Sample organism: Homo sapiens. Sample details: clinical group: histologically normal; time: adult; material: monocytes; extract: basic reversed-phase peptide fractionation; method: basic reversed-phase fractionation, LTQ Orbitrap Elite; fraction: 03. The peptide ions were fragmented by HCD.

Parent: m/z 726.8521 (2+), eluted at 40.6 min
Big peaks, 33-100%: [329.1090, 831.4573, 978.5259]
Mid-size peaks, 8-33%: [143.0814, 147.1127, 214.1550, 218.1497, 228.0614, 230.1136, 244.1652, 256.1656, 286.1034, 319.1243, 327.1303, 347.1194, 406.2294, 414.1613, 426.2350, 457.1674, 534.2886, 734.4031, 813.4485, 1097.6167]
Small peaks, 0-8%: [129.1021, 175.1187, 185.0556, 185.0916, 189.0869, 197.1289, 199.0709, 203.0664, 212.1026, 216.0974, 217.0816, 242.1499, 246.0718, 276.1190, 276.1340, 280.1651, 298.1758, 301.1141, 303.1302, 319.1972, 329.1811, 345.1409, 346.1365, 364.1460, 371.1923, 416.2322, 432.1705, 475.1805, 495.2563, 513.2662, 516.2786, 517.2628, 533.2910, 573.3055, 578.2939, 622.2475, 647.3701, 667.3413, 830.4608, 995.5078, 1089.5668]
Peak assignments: 129.1021 -> y1-H2O+, 147.1127 -> y1+, 185.0916 -> int PS, 189.0869 -> int ST, 199.0709 -> int DT-H2O, 212.1026 -> int TQ-H2O, 214.1550 -> int LQ-CO, 216.0974 -> int QS, 217.0816 -> int DT, 218.1497 -> y2+, 228.0614 -> b2-H2O+, 230.1136 -> int TQ, 242.1499 -> int LQ, 246.0718 -> b2+, 276.1340 -> int QF, 280.1651 -> int PSL-H2O, 298.1758 -> int PSL, 319.1243 -> a3+, 319.1972 -> y3+, 327.1303 -> int DTQ-H2O, 329.1090 -> b3-H2O+, 329.1811 -> int SLQ, 345.1409 -> int DTQ, 347.1194 -> b3+, 406.2294 -> y4+, 416.2322 -> y8++, 426.2350 -> int PSLQ, 457.1674 -> b4-H2O+, 475.1805 -> b4+, 513.2662 -> int PSLQS, 516.2786 -> y5-H2O+, 517.2628 -> y5-NH3+, 534.2886 -> y5+, 622.2475 -> b5+, 647.3701 -> y6+, 734.4031 -> y7+, 813.4485 -> y8-H2O+, 831.4573 -> y8+, 978.5259 -> y9+, 1089.5668 -> y10-NH3+
Matches:
#1 [+43.0058]-SDTQFPSLQSTAK	high
Mods: carbamylation on the N-terminus
Elemental formula: C61H97N17O24
Calculated mass: 1451.6892 Da
Precursor error: +0.3 ppm
Share of listed intensity explained: 75%
Cleavages seen: 11 of 12
Species: Homo sapiens
Observed mass: 1451.690 Da
Order not fixed by the main ion series: S1-D2